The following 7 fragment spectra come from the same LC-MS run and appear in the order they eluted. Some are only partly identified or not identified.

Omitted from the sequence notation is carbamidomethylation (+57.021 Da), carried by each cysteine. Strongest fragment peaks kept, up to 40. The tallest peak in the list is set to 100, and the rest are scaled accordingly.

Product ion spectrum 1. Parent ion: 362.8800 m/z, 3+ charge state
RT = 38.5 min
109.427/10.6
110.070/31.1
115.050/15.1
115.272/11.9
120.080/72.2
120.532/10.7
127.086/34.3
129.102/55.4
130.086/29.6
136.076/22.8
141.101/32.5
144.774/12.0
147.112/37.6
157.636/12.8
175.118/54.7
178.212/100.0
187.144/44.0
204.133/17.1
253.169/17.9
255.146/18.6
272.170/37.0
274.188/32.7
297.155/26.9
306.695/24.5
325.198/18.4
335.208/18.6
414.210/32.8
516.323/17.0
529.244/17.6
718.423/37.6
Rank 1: unknown

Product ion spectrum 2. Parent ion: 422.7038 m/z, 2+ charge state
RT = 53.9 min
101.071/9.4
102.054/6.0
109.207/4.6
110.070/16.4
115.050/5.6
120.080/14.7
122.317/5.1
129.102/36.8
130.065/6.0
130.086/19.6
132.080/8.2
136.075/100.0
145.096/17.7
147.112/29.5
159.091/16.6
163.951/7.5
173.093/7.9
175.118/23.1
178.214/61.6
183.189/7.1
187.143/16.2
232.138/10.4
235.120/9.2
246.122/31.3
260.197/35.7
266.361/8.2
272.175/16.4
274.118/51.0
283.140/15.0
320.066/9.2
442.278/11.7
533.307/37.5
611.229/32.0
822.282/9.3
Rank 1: not identified

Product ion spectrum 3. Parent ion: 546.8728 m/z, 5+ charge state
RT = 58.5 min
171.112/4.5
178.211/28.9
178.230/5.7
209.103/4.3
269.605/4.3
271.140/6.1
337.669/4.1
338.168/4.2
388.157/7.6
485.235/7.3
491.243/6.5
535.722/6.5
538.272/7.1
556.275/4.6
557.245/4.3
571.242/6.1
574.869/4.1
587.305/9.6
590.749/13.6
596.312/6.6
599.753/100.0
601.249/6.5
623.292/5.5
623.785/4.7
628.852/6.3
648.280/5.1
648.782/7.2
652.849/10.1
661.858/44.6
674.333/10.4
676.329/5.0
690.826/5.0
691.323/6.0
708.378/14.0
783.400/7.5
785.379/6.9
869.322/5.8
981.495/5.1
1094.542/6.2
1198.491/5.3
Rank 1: unknown

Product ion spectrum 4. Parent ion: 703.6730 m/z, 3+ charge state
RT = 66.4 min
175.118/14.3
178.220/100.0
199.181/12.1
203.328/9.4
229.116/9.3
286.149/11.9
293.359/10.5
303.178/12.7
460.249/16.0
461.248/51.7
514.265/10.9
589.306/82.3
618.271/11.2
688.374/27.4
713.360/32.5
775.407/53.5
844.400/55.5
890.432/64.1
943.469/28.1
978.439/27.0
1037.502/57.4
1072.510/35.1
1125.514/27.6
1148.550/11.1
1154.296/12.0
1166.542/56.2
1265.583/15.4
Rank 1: unassigned

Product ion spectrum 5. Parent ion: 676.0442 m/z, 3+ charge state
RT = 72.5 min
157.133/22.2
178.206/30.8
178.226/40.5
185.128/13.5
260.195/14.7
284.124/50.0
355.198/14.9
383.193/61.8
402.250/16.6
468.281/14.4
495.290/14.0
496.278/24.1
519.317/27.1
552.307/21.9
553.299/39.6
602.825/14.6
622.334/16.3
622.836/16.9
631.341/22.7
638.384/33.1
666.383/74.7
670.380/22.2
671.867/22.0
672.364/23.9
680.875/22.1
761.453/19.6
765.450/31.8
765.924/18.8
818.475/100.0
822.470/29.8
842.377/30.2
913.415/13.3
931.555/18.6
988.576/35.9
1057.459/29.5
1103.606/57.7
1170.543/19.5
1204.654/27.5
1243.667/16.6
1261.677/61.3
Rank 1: unassigned

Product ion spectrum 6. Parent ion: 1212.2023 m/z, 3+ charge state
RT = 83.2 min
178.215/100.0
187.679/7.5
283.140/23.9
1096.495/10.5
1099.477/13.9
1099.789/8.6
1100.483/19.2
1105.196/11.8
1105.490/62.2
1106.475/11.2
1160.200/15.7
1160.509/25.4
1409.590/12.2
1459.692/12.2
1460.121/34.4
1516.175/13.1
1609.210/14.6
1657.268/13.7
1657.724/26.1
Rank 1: none found

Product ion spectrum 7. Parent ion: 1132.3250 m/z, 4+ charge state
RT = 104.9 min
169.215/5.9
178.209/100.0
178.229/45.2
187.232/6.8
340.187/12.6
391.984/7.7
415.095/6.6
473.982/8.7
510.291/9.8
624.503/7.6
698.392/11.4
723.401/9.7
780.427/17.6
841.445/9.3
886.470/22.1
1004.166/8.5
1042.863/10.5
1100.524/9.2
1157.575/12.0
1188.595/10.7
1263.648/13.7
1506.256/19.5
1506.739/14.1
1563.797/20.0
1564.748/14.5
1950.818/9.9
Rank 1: no reliable match

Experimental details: Taxon: Homo sapiens. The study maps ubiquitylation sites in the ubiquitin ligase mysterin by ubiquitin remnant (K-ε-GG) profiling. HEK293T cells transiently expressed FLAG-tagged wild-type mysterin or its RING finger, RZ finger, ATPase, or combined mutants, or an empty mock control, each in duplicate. HEK293T lysates trypsin-digested; K-ε-GG ubiquitin remnant peptides enriched (PTMScan kit); EASY-nLC 1200 C18 120-min gradient; Orbitrap Fusion Lumos DDA, HCD 30%. Sample details: strain: HEK293T; material: cells; genotype: mysterin ATPase mutant (K2426A/K2775A) overexpression; extract: K-ε-GG ubiquitin remnant peptide enrichment. enzyme=trypsin. Acquisition details: instrument Orbitrap Fusion Lumos, fragmentation HCD.